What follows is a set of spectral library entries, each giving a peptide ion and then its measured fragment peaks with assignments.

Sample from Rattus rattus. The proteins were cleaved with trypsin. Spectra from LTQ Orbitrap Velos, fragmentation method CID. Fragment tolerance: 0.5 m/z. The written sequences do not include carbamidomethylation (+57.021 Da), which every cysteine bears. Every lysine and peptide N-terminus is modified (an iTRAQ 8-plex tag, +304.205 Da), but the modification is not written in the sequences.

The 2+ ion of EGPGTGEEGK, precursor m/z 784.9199
416.34 9
417.37 4
433.57 6
434.31 49 b(1)
435.39 5 b(1) 13C
451.38 7 y(1)
491.31 20 b(2)
508.38 18 y(2)
596.50 5
619.53 5
637.43 10 y(3)
645.38 6 b(4)
668.47 10
702.47 5
703.58 5
712.63 8
718.50 5 a(5)
728.44 5 b(5)-18
743.98 4
745.12 4
746.42 11 b(5)
748.62 4
749.42 4 y(4)-17
752.58 100
753.52 10
823.51 18 y(5)
824.59 6 y(5) 13C
831.49 4
924.61 7 y(6)
932.52 14 b(7)
933.58 4 b(7) 13C
981.61 5 y(7)
1061.59 15 b(8)
1062.63 5 b(8) 13C
1078.62 32 y(8)
1079.64 7 y(8) 13C
1088.54 6
1117.64 8 y(9)-18
1118.69 8
1134.70 6
1135.65 56 y(9)
1136.62 32 y(9) 13C
1152.64 6
1199.57 7
1228.55 5
1246.66 27
1247.66 14
1263.64 8
1264.65 79
1265.62 30
1347.69 5
1348.65 13
1349.70 7
1350.68 25
1351.65 12
1404.73 5
1406.69 4
1421.77 4
1422.76 6
1423.74 8
1424.71 8
1425.77 4
1426.75 7
1428.90 6
Reliability: 0.99

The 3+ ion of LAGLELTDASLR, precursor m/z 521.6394
219.28 7
281.13 8
283.12 12
288.29 17 y(2)
330.34 11
354.29 8
357.66 8
375.35 32 y(3)
376.28 7 y(3) 13C
379.28 14
388.42 24 y(7)(2+)
394.89 24
416.50 7
417.26 7
418.38 22 b(1)
419.37 8 b(1) 13C
420.37 8
423.30 7
430.22 10
434.54 11
443.67 10
446.29 38 y(4)
450.62 11
451.43 59 b(6)(2+)
452.90 9 y(8)(2+)
458.20 9
473.50 8
486.23 8
487.31 7
487.93 11
489.38 25 b(2)
492.90 29 b(7)-18(2+)
543.21 8
545.41 9
546.38 53 b(3)
547.41 11 b(3) 13C
548.56 7
550.41 13 b(8)-18(2+)
559.21 35 b(8)(2+)
559.84 14
561.29 100 y(5)
562.27 18 y(5) 13C
572.47 17
594.71 19
595.49 16
611.40 7
629.39 11 b(10)-18(2+)
638.25 22
644.17 18
659.51 48 b(4)
660.58 9 b(4) 13C
662.37 96 y(6)
663.44 24 y(6) 13C
685.91 12 b(11)-18(2+)
708.69 7
757.48 19
775.51 19 y(7)
787.61 9
788.58 84 b(5)
789.54 16 b(5) 13C
886.48 12
887.59 9
901.64 25 b(6)
904.57 9 y(8)
Reliability: 0.99

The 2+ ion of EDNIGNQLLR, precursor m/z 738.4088
433.38 4
434.29 26 b(1)
435.33 3 b(1) 13C
451.39 4
529.46 5 y(4)
538.46 6
549.28 71 b(2)
550.20 13 b(2) 13C
579.40 3
638.51 7
639.68 4
663.37 21 b(3)
664.43 8 b(3) 13C
683.53 3
700.42 27 y(6)
701.51 13 y(6) 13C
702.89 12
703.55 21
707.53 3
748.50 10 a(4)
776.47 18 b(4)
777.54 6 b(4) 13C
813.60 10 y(7)
814.61 4 y(7) 13C
832.81 3
833.56 6 b(5)
876.82 6
877.73 5
909.86 4
910.60 9 y(8)-17
927.58 100 y(8)
928.58 44 y(8) 13C
929.58 4
937.53 4
945.28 3
947.60 7 b(6)
954.34 6
955.42 4
1025.66 7 y(9)-17
1042.63 30 y(9)
1043.62 11 y(9) 13C
1075.57 8 b(7)
1153.67 8
1154.64 8
1155.64 4
1171.62 56 b(8)-17
1172.60 28 b(8)-17 13C
1188.65 5 b(8)
1189.75 4 b(8) 13C
1255.64 6
1257.64 12
1258.67 6
1301.67 8 b(9)
1302.75 5 b(9) 13C
1311.69 4
1312.66 6
1313.78 4
1315.62 5
1329.74 4
1330.78 5
1331.70 5
1332.74 4
1333.70 6
1334.80 3
Reliability: 0.99